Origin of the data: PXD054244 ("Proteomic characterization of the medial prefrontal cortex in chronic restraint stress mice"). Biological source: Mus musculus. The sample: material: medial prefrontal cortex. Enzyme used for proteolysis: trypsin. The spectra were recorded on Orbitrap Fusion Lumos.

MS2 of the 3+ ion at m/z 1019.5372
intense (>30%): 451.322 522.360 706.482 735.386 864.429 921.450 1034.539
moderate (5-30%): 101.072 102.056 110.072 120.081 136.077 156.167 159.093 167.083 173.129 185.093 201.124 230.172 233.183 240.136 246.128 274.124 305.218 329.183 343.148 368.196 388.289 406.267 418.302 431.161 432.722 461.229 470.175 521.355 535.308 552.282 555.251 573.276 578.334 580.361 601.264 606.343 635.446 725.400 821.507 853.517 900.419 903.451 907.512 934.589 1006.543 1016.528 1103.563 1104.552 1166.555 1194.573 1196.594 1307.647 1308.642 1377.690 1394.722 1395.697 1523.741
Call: [TMTpro]-TEAEEGLC[Carbamidomethyl]LSQPSMDGILDAIAK[TMTpro] - 99%
Monoisotopic mass: 3055.5703 Da; Precursor mass error: +6.4 ppm; Intensity explained: 69%; Cleavages seen: 15 of 22; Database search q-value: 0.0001; Source protein: Exocyst complex component 3 (Exoc3, Q6KAR6); Residues: 524-546
Fragment ions:
y(1): 451.322
y(2): 522.360
y(3): 635.446
y(4): 706.482
y(5): 821.507
y(6): 934.589
b(1): 406.267
b(2): 535.308
b(3): 606.343
b(4): 735.386
b(5): 864.429
b(6): 921.450
b(7): 1034.539
b(8): 1194.573
b(9): 1307.647
b(6)-18: 903.451
b(7)-18: 1016.528
a(7): 1006.543
internal PS-18: 167.083
internal LS-28: 173.129
internal PS: 185.093
internal LS: 201.124
internal LC[Carbamidomethyl]-28: 246.128
internal LC[Carbamidomethyl]: 274.124
internal LSQ: 329.183
internal PSMD: 431.161
internal PSMDGI: 601.264
Q immonium: 101.072
E immonium: 102.056
cleaved tag: 305.218